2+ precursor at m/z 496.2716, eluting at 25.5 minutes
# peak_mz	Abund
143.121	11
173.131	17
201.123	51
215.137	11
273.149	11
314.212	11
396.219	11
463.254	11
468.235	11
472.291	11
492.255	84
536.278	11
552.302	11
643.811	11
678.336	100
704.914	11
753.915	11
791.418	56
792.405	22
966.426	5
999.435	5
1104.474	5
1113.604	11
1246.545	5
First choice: SLLWGPYR
Estimated probability: 0.90
Mods: none
Formula: C48H70N12O11
Precursor error: -0.1 ppm
Measured neutral mass: 990.529 Da
Residues whose order the peaks leave open: S1-L2, G5-R8
Identified fragments: [(492.26, "y(4)"), (678.34, "y(5)"), (791.42, "y(6)"), (396.22, "y(6)(2+)"), (201.12, "b(2)"), (314.21, "b(3)"), (173.13, "a(2)")]

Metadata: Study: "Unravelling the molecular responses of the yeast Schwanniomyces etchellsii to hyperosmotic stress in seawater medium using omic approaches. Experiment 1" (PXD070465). Cells lysed, protein cleaned on 1D SDS-PAGE gel, trypsin digestion; nanoLC C18, 45 min gradient, TripleTOF 6600plus in SWATH mode, spectral library from gel slices. Experimental condition: organism: Schwanniomyces etchellsii; strain: CECT 11406; material: yeast cells. enzyme=trypsin. The mass spectrometer was TripleTOF 6600+.